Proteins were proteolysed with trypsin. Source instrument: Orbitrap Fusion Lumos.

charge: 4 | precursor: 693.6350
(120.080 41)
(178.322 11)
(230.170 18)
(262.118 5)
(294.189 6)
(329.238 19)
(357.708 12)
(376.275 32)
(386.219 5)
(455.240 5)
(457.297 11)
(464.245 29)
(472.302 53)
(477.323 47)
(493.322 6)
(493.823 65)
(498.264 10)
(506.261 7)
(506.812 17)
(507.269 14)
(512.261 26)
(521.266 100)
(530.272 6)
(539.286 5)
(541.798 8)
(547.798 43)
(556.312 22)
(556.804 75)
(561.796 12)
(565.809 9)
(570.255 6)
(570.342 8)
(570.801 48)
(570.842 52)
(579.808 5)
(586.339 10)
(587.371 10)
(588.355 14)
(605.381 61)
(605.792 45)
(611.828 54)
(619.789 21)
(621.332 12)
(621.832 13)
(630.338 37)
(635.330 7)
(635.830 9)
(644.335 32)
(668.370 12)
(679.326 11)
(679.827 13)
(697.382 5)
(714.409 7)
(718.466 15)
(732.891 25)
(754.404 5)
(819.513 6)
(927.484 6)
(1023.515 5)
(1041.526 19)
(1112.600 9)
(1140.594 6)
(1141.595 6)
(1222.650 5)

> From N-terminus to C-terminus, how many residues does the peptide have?
17 residues in total.

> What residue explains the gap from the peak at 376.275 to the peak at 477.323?
A residue mass of 101.048, that of threonine (T), matches the observed gap of 101.048.

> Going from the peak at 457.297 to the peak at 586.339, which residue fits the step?
The two peaks differ by 129.042; this matches glutamate (E), residue mass 129.043.

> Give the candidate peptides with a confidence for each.
- (+229.16)-VQEK(+229.16)C(+47.98)QLEINFNTLQTK(+229.16)	fairly high

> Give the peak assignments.
y1 +K(+229.16) (376.275), y2 +T (477.323), y3 +Q (605.381), y4 +L (718.466), y5 +T (819.513), b1 +(+229.16)-V (329.238), b2 +Q (457.297), b3 +E (586.339), b4++ +K(+229.16) (472.302), b5++ +C(+47.98) (547.798), b6 +Q (1222.650), b6++ (611.828), b7++ +L (668.370), b8++ +E (732.891), y3-H2O (587.371), y3-NH3 (588.355), y3-H2O++ (294.189), b5-NH3++ (539.286), Imm-F (120.080), whole tag (230.170)

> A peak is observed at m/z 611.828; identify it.
The signal at m/z 611.828 corresponds to b6++, namely the first 6 residues (VQEKCQ), charge 2+.

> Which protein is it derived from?
Alpha-actinin-1 (Actn1, Q7TPR4), residues 328 to 344; number of other genes with the same peptide: 3.

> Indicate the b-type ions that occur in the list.
b1, b2, b3, b4, b5, b6, b7 and b8.

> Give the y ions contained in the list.
y1, y2, y3, y4 and y5.